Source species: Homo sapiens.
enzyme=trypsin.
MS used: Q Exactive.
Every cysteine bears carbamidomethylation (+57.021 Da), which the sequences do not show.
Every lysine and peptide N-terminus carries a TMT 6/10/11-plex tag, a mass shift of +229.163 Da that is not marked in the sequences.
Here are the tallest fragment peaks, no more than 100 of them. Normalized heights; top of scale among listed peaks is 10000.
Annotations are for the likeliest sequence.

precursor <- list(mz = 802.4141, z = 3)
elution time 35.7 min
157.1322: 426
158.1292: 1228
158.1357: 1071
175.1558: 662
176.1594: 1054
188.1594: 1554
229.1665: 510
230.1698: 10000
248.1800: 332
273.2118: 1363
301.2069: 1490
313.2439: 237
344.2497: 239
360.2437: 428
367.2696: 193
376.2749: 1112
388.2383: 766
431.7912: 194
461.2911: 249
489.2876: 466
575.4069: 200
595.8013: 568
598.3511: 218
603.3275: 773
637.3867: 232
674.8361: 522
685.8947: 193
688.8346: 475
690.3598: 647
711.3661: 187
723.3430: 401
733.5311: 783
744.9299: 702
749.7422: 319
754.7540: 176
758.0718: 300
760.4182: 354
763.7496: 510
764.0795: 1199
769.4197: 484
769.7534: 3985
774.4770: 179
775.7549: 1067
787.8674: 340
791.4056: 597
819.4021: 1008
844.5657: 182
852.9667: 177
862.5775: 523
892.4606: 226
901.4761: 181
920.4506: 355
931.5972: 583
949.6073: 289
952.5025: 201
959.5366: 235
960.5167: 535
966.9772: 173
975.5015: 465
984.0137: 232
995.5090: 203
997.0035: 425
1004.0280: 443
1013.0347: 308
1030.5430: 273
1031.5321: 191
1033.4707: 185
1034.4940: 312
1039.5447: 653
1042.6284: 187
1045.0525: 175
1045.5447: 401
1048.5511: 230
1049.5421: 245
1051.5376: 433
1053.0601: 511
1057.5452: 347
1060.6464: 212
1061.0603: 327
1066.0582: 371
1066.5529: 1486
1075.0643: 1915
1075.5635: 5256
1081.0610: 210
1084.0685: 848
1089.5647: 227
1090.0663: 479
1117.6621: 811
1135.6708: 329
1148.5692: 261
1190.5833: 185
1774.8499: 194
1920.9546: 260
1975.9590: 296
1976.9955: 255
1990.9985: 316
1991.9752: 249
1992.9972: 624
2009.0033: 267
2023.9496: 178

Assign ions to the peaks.
230.1698,cleaved tag
273.2118,a1
301.2069,b1
360.2437,a2
367.2696,y2(2+)
376.2749,y1
388.2383,b2
431.7912,y3(2+)
461.2911,a3
489.2876,b3
595.8013,b9(2+)
603.3275,b4
637.3867,y7-H3PO4(2+)
688.8346,b11(2+)
690.3598,b5
723.3430,b12-H3PO4(2+)
733.5311,y2
744.9299,y9-H3PO4(2+)
769.7534,precursor-H3PO4(3+)
787.8674,b13-H3PO4(2+)
791.4056,a6
819.4021,b6
844.5657,y3-H2O
852.9667,y11-H3PO4(2+)
862.5775,y3
892.4606,a7
920.4506,b7
931.5972,y4-H3PO4
960.5167,y13-H3PO4(2+)
1004.0280,y14-H3PO4(2+)
1034.4940,b8
1060.6464,y5-H3PO4
1117.6621,y6-H3PO4
1190.5833,b9

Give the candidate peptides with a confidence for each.
ASTNSETNRGES[+79.9663]EKK
Posterior probability: 99%

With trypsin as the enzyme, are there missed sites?
Number missed: 2, directly after R9 and K14.

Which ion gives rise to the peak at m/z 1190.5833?
m/z 1190.5833, ion b9, the first 9 residues (ASTNSETNR), charge 1+.